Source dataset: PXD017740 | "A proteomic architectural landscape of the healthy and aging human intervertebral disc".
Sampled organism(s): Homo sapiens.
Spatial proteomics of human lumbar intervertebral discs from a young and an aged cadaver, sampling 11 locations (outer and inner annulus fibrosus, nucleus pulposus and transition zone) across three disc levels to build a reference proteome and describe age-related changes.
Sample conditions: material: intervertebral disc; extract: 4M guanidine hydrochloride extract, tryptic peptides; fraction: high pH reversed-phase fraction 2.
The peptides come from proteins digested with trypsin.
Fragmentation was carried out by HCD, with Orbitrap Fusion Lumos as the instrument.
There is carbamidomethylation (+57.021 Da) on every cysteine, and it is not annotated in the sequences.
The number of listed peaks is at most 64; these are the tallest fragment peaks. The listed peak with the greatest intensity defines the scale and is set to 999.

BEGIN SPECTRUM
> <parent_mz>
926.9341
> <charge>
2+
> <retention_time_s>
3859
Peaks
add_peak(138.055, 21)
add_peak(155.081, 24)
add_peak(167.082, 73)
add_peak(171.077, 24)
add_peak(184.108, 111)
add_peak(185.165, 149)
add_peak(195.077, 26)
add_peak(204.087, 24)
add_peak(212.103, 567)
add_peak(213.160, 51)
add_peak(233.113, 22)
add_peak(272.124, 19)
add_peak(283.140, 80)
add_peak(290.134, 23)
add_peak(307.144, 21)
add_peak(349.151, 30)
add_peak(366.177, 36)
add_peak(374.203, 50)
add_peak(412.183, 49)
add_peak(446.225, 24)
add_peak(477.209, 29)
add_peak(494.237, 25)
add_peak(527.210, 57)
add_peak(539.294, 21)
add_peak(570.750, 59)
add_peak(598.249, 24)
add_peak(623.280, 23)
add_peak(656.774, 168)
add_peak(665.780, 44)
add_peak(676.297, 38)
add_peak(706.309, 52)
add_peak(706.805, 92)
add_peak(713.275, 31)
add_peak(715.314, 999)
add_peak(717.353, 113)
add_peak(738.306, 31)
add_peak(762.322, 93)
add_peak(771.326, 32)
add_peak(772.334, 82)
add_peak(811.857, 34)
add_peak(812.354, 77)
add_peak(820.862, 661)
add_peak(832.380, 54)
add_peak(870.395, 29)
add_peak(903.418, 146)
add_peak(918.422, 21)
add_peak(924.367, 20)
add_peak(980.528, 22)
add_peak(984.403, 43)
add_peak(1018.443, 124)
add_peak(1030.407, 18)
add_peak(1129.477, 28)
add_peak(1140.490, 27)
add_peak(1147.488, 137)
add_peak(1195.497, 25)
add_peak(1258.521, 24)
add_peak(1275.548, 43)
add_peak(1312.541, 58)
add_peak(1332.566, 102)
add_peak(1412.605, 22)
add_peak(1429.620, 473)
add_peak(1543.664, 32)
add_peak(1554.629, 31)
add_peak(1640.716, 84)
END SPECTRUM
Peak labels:
ion	m/z
internal-PG	155.081
internal-PN-CO	184.108
a2	185.165
internal-PN	212.103
b2	213.160
y2	233.113
y3-H2O	272.124
internal-PGQ	283.140
y3	290.134
internal-PNPG	366.177
internal-PGQE	412.183
y5	446.225
internal-PNPGQ	494.237
internal-PGQED	527.210
internal-PGQEDA	598.249
internal-PNPGQE	623.280
y14-H2O++	706.309
y14-NH3++	706.805
y14++	715.314
y7	717.353
y15++	772.334
y16-H2O++	811.857
y16-NH3++	812.354
y16++	820.862
y8	832.380
y17++	870.395
y9	903.418
parent-NH3++	918.422
y10	1018.443
y11-H2O	1129.477
y11	1147.488
y12-NH3	1258.521
y12	1275.548
y13	1332.566
y14-NH3	1412.605
y14	1429.620
y15	1543.664
y16	1640.716
Candidate sequences: {"LVPNPGQEDADRDGVGDV": 0.99}
PTMs: none | Elemental formula: C76H121N23O31 | Precursor mass error: -3.4 ppm | Intensity explained: 82% | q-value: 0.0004 | Specificity: one end was not made by the enzyme | Stretches of unproven order: R12-D13, G14-V15, D17-V18